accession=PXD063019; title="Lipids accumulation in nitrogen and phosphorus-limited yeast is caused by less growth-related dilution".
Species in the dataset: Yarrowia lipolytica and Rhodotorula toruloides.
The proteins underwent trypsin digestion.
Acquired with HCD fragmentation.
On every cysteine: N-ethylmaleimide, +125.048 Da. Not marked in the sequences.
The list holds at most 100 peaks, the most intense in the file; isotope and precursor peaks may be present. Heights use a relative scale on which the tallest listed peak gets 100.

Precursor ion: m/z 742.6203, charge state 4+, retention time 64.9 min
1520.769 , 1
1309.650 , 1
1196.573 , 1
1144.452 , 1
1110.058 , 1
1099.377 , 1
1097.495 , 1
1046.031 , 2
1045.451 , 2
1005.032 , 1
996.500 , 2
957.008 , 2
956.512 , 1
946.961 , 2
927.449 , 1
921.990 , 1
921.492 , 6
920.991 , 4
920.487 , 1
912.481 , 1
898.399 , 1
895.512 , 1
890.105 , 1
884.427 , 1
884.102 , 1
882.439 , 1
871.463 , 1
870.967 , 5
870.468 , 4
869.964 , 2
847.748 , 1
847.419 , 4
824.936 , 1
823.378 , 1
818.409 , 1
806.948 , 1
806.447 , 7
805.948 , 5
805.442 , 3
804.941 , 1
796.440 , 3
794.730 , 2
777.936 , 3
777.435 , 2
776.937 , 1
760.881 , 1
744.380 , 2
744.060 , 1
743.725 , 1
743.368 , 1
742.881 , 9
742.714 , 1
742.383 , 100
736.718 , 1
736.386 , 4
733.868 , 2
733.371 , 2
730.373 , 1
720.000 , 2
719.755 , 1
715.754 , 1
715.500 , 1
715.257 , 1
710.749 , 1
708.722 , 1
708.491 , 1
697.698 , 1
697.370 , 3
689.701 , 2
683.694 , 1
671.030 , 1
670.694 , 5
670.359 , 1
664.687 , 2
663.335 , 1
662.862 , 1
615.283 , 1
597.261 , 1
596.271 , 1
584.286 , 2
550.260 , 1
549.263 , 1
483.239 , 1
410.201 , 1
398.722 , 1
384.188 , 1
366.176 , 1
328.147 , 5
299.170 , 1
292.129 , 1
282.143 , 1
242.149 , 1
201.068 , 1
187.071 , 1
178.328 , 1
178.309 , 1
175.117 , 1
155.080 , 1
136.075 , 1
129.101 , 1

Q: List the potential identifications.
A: EGLQSAYQVVEDKPTGACAVVITGHNR
Chance of being right: 99%

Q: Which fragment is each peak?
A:
136.075 immonium Y
175.117 y1
187.071 b2
282.143 b3-18
299.170 y8^3
398.722 y7^2
410.201 b4-18
483.239 y4
584.286 y5
697.370 y6
760.881 y14^2
794.730 y21^3
796.440 y7
818.409 y22^3
824.936 y15^2
847.419 y23^3
847.748 y23^3+i
882.439 y16^2
890.105 y24^3
895.512 y8
946.961 y17^2
996.500 y18^2
1046.031 y19^2
1110.058 y20^2
1520.769 y14

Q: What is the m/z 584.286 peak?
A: Peak m/z 584.286 -> y5: the last 5 residues (TGHNR), charge 1+.

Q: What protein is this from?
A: Adenosine kinase (RHTO0S_23e01926g, A0A061BQ33, Rhodotorula toruloides), residues 103 to 129; it is shared, with other genes numbering 2.

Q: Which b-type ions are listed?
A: b2.

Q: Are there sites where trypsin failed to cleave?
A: Missed cleavages: none.